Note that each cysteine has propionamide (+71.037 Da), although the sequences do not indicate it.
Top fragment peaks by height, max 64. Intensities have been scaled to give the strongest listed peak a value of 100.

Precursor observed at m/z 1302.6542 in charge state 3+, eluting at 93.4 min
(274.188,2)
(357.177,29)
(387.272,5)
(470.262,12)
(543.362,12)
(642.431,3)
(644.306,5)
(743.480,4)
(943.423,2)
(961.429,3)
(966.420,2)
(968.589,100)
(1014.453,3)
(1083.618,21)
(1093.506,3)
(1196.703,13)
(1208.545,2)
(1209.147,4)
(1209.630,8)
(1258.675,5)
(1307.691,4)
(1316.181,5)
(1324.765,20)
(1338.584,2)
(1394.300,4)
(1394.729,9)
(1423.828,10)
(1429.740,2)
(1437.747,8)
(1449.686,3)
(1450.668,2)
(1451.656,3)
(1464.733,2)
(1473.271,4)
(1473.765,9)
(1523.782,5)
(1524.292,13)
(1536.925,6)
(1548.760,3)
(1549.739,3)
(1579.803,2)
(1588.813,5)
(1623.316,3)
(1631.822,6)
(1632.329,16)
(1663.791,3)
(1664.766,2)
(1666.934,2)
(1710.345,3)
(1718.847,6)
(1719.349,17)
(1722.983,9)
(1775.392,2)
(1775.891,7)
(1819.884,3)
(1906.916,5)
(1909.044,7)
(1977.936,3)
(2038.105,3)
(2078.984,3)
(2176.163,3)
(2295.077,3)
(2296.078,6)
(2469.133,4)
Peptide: DLQLCSETASGVDVGGQHEWGELVQLDPQTVGVIVR, firm
Calculated mass: 3904.9265 Da
Precursor mass error: +3.6 ppm
Explained intensity: 79%
Bonds covered: 22 of 35
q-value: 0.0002
Source protein: Transcription elongation factor SPT5 (SUPT5H, O00267)
Residues the ladder does not order: D1-Q3, S6-E7, S10-V12, V14-H18, G21-E22, P28-Q29, G32-V33, V35-R36
Fragment matches:
m/z 274.19: y2
m/z 387.27: y3
m/z 543.36: y5
m/z 642.43: y6
m/z 743.48: y7
m/z 968.59: y9
m/z 1083.62: y10
m/z 1196.70: y11
m/z 1324.77: y12
m/z 1423.83: y13
m/z 1536.93: y14
m/z 1722.98: y16
m/z 1909.04: y17
m/z 2038.11: y18
m/z 1258.68: y23++
m/z 1316.18: y24++
m/z 1437.75: y27++
m/z 1473.27: y28++
m/z 1523.78: y29++
m/z 1631.82: y31++
m/z 1718.85: y32++
m/z 1775.39: y33++
m/z 357.18: b3
m/z 470.26: b4
m/z 644.31: b5
m/z 961.43: b8
m/z 1579.80: y30-NH3++
m/z 1623.32: y31-NH3++
m/z 1710.35: y32-NH3++
m/z 943.42: b8-H2O
m/z 1014.45: b9-H2O
m/z 1473.77: y28++ iso1
m/z 1524.29: y29++ iso1
m/z 1632.33: y31++ iso1
m/z 1719.35: y32++ iso1
m/z 1775.89: y33++ iso1

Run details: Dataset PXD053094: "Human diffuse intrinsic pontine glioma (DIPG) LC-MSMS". Source species: Homo sapiens. Sample details: material: anti-Flag immunoprecipitate from whole-cell lysate; extract: Flag affinity pull-down, SDS-PAGE gel bands. For digestion, trypsin was used. Fragmentation: HCD; instrument: Q Exactive HF.